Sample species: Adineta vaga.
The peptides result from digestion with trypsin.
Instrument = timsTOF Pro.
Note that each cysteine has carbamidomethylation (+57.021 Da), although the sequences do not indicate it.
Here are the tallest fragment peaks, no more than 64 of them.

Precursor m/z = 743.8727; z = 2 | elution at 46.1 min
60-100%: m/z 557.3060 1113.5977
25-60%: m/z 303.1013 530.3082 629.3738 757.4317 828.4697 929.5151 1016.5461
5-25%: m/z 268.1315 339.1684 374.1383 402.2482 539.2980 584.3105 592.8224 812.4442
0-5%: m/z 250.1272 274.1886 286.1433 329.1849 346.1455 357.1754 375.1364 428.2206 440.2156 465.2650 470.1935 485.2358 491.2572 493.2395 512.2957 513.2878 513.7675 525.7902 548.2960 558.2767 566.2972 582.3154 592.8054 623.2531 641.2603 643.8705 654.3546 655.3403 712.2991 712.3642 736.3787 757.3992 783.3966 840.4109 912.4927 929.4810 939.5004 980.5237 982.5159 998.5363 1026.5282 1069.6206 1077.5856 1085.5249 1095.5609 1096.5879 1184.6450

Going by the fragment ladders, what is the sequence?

The precursor's neutral mass is 1485.731 Da, given m/z 743.8727 and charge 2+.

Start at 19.018 (water plus a proton) and follow the y series from the C-terminus:
y2 274.1886: +255.1708 = possibly R + V
y3 402.2482: +128.0596 = Q
y4 530.3082: +128.0600 = Q
y5 629.3738: +99.0656 = V
y6 757.4317: +128.0579 = Q
y7 828.4697: +71.0380 = A
y8 929.5151: +101.0454 = T
y9 1016.5461: +87.0310 = S
y10 1113.5977: +97.0516 = P
y11 1184.6450: +71.0473 = A
Taking the last y ion from MH+ leaves 302.09 = a stretch of undetermined residues

b ions, from the N-terminus, starting at a proton (1.007):
b? 303.1013: +302.0940 = a stretch of undetermined residues
b? 374.1383: +71.0370 = A

That gives [302.0940 Da]APSTAQVQQ[255.1708 Da]; these steps do not settle the rest.

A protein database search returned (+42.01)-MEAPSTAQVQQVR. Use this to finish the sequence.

Gap 302.0940 -> (+42.01)-ME (302.094)
Gap 255.1708 -> VR (255.170)
Its calculated mass is 1485.725 Da, and the precursor gives 1485.731.

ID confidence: very high, 99%
Assignments: 274.1886 [y2] | 402.2482 [y3] | 530.3082 [y4] | 629.3738 [y5] | 757.4317 [y6] | 828.4697 [y7] | 929.5151 [y8] | 465.2650 [y8++] | 1016.5461 [y9] | 1113.5977 [y10] | 557.3060 [y10++] | 1184.6450 [y11] | 592.8224 [y11++] | 303.1013 [b2] | 374.1383 [b3] | 512.2957 [y4-H2O] | 513.2878 [y4-NH3] | 912.4927 [y8-NH3] | 998.5363 [y9-H2O] | 1096.5879 [y10-NH3] | 548.2960 [y10-H2O++] | 584.3105 [y11-NH3++] | 641.2603 [b6-H2O] | 712.2991 [b7-H2O] | 346.1455 [a3] | 357.1754 [internal-APST] | 485.2358 [internal-PSTAQ]